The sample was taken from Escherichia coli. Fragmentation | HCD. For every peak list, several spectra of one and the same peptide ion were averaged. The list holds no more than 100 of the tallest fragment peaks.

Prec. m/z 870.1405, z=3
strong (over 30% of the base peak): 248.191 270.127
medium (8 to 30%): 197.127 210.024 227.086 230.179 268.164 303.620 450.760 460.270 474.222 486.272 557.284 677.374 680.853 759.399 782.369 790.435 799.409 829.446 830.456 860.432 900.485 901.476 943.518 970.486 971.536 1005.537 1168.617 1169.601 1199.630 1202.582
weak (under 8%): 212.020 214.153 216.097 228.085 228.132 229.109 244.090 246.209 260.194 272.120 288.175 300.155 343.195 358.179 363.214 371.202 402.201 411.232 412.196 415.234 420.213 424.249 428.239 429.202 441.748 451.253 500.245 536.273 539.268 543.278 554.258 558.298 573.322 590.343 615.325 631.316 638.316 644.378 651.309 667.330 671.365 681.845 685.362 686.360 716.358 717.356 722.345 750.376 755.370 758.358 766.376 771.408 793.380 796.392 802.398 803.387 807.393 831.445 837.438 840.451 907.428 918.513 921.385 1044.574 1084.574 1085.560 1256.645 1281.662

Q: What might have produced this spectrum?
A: ATLK(+4)PEGQAALDQLYSQLSNLDPK(+4)
Probability correct: 99%

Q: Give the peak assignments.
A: 230.18: y2-H2O, 248.19: y2, 268.16: b3-H2O, 300.16: internal ALD, 363.21: y3, 415.23: b8++, 441.75: b9-H2O++, 450.76: b9++, 451.25: y8-NH3++, 486.27: b10++, 554.26: internal PEGQAA, 573.32: y5-NH3, 590.34: y5, 644.38: b6, 677.37: y6, 790.44: y7, 802.40: b15++, 829.45: b8, 837.44: b16-NH3++, 900.49: b9, 901.48: y8-NH3, 918.51: y8, 971.54: b10, 1005.54: y9, 1168.62: y10, 1169.60: y10 isotope, 1199.63: b12, 1281.66: y11

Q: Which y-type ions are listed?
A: y2, y3, y5, y6, y7, y8, y9, y10 and y11.

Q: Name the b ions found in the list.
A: b6, b8, b9, b10, b12 and b15.

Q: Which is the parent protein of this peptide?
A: Outer membrane protein A (ompA, P0A910), residues 228 to 251.

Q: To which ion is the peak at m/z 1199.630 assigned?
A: m/z 1199.630 = b12; the first 12 residues (ATLKPEGQAALD), charge 1+.